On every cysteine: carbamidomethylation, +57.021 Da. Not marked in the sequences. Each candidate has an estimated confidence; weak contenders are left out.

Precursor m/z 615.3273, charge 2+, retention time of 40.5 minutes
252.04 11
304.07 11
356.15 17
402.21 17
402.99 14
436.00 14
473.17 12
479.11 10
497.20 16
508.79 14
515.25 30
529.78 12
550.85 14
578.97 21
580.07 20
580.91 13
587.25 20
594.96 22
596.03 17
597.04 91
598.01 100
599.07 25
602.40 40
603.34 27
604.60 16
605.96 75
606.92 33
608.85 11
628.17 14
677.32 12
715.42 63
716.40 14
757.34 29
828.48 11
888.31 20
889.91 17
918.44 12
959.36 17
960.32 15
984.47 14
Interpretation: ADQSLIEAGVAR
Estimated probability: 0.99
Not ruled out: none
Chemical formula: C51H88N16O19
Precursor mass error: -0.9 ppm
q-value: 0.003
Precursor neutral mass: 1228.640 Da
Labelled peaks:
y5 473.17
y6 602.40
y7 715.42
y8 828.48
b5 515.25
b7 757.34
b10 984.47
b5-H2O 497.20
b4 or y4 402.21
precursor-H2O(2+) 605.96
y7 isotope 716.40

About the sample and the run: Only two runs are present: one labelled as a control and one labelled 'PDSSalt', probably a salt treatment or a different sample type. The proteins underwent trypsin digestion. Dissociation method: CID. MS2 resolution: low (0.5 m/z tolerance).